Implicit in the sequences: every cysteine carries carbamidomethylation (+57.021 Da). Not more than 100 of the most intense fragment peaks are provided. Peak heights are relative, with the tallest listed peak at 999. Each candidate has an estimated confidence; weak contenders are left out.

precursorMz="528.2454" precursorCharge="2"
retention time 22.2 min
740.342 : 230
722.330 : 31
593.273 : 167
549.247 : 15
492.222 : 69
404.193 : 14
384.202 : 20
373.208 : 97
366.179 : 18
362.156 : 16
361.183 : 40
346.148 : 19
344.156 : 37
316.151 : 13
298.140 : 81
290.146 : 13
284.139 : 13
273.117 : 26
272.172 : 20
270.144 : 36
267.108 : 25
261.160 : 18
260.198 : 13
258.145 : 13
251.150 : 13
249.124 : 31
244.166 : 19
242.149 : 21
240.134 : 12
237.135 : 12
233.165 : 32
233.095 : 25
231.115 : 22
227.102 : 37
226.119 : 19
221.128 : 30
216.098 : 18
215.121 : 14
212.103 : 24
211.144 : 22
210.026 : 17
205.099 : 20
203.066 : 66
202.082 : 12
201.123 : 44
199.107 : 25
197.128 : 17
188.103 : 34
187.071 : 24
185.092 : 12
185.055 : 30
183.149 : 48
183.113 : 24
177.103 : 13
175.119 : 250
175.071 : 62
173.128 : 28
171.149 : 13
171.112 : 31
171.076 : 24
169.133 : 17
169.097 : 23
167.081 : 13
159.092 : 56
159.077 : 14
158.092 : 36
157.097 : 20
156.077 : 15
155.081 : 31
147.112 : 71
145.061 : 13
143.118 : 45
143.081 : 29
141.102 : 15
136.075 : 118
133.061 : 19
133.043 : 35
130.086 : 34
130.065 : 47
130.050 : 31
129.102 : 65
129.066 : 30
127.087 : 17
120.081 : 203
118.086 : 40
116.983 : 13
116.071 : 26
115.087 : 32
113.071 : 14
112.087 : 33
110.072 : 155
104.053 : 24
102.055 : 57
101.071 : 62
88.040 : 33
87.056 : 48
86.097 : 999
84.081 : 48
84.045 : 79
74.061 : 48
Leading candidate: DSIFTMADR (very strong)
Modified residues: none | Elemental formula: C44H70N12O16S | Monoisotopic mass: 1054.4753 Da | Precursor mass error: +0.9 ppm | Share of listed intensity explained: 58% | Bonds covered: 7 of 8 | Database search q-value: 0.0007 | Neutral mass: 1054.476 Da | Order taken from the database: D1-S2
Peak labels:
imm(T)	74.061
imm(L/I)	86.097
a1	88.040
imm(M)	104.053
imm(R-NH3)	112.087
imm(F)	120.081
y1-NH3	158.092
int(AD-CO)	159.077
int(SI-CO)	173.128
a2	175.071
y1	175.119
int(SI-H2O)	183.113
b2-H2O	185.055
int(AD)	187.071
int(SI)	201.123
b2	203.066
int(TM-CO)	205.099
int(FT-CO)	221.128
int(FT-H2O)	231.115
int(TM)	233.095
int(IF-CO)	233.165
int(FT)	249.124
int(IF)	261.160
y2-NH3	273.117
y2	290.146
b3-H2O	298.140
b3	316.151
y3-NH3	344.156
y3	361.183
y6-NH3(2+)	362.156
y4	492.222
y5	593.273
y6-H2O	722.330
y6	740.342

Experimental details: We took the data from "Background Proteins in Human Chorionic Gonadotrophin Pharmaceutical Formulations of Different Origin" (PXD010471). The sample derives from Homo sapiens. Cleavage enzyme: trypsin. The peptide ions were fragmented by HCD; the mass spectrometer was Q Exactive.